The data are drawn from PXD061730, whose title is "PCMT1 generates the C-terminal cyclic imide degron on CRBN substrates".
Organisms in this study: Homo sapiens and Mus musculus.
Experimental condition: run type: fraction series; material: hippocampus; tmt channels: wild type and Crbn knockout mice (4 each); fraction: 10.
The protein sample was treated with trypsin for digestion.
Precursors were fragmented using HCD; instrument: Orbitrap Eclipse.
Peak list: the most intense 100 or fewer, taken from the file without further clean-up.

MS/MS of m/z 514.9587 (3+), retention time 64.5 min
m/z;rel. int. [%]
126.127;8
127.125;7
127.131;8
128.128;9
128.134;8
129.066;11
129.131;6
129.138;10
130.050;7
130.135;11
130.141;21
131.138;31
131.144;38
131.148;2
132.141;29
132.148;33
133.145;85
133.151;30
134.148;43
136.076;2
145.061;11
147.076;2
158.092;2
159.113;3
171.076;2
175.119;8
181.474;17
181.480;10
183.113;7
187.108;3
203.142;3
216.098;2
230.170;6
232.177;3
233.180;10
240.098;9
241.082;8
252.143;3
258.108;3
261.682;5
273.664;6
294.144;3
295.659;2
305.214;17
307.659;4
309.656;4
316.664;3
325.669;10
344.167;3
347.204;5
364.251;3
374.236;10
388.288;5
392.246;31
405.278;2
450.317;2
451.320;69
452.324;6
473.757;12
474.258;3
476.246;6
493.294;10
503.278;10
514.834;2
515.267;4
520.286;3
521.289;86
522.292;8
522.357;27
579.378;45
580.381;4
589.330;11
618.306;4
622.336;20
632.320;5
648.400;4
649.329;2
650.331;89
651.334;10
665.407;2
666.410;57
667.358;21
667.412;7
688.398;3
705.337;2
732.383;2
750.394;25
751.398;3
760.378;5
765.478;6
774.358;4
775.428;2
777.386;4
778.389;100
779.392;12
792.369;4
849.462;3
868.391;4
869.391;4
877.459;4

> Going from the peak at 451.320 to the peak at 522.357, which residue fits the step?
The residue mass of alanine (A) is 71.037, which matches the gap of 71.037.

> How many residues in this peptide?
The peptide is 9 residues long.

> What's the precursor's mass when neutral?
Applying (m/z − 1.00728) × 3 yields 1541.854 Da.

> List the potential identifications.
1) [TMTpro]-SEEQVSGAK[TMTpro], very strong

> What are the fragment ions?
- 126.127: reporter
- 127.125: reporter
- 127.131: reporter
- 128.128: reporter
- 128.134: reporter
- 129.066: int(GA)
- 129.131: reporter
- 129.138: reporter
- 130.135: reporter
- 130.141: reporter
- 131.138: reporter
- 131.144: reporter
- 131.148: reporter
- 132.141: reporter
- 132.148: reporter
- 133.145: reporter
- 133.151: reporter
- 134.148: reporter
- 145.061: int(SG)
- 159.113: int(VS-28)
- 187.108: int(VS)
- 216.098: int(SGA)
- 240.098: int(EQ-18)
- 258.108: int(EQ)
- 261.682: y2^2+
- 305.214: intact tag
- 364.251: a1
- 374.236: y5-18^2+
- 392.246: b1
- 451.320: y1
- 452.324: y1 iso1
- 493.294: a2
- 503.278: b2-18
- 521.289: b2
- 522.292: b2 iso1
- 522.357: y2
- 579.378: y3
- 580.381: y3 iso1
- 622.336: a3
- 632.320: b3-18
- 648.400: y4-18
- 650.331: b3
- 651.334: b3 iso1
- 666.410: y4
- 667.412: y4 iso1
- 750.394: a4
- 751.398: a4 iso1
- 760.378: b4-18
- 765.478: y5
- 778.389: b4
- 779.392: b4 iso1
- 849.462: a5
- 877.459: b5